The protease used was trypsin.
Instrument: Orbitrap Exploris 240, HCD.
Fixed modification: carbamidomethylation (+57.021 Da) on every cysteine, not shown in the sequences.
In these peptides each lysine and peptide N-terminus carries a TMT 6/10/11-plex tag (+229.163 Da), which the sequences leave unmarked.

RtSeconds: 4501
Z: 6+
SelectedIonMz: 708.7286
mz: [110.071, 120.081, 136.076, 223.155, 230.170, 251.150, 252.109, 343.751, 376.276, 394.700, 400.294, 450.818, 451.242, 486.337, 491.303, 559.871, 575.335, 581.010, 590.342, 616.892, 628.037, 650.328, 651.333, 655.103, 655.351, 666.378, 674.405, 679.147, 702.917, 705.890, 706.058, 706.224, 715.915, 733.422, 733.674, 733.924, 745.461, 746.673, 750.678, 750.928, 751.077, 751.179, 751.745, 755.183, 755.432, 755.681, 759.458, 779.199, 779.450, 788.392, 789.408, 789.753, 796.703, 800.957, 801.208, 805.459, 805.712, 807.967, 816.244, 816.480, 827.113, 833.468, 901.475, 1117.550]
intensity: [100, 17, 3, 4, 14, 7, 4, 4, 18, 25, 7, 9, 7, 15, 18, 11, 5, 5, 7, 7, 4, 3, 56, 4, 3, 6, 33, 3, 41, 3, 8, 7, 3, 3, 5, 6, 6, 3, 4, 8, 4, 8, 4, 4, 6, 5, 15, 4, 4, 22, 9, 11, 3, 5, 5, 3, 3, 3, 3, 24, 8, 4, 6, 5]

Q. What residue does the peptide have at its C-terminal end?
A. Lysine, symbol K.

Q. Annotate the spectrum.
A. 376.276 is y(1) | 491.303 is y(2) | 651.333 is y(3) | 788.392 is y(4) | 394.700 is y(4)^2 | 901.475 is y(5) | 451.242 is y(5)^2 | 1117.550 is y(7) | 751.077 is y(16)^3 | 827.113 is y(18)^3 | 343.751 is b(2)^2 | 400.294 is b(3)^2 | 450.818 is b(4)^2 | 486.337 is b(5)^2 | 559.871 is b(6)^2 | 616.892 is b(7)^2 | 674.405 is b(8)^2 | 702.917 is b(9)^2 | 759.458 is b(10)^2 | 816.480 is b(11)^2 | 590.342 is b(12)^3 | 628.037 is b(13)^3 | 666.378 is b(14)^3 | 650.328 is y(9)-H2O^2 | 807.967 is b(11)-NH3^2 | 705.890 is parent-NH3^6 | 223.155 is int. HL-CO | 251.150 is int. HL | 252.109 is int. NH | 110.071 is H immonium | 120.081 is F immonium | 230.170 is cleaved tag | 706.058 is parent-NH3^6 13C | 706.224 is parent-NH3^6 13C2

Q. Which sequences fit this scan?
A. KVITAFNDGLNHLDSLKGTFASLSELHCDK (prob. 99%)

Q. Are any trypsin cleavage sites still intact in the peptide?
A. Missed cleavages: 2; C-terminal to K1 and K17.

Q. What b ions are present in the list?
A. b2, b3, b4, b5, b6, b7, b8, b9, b10, b11, b12, b13 and b14.

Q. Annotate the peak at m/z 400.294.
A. Ion b(3)^2 is the peak at m/z 400.294: the first 3 residues (KVI), charge 2+.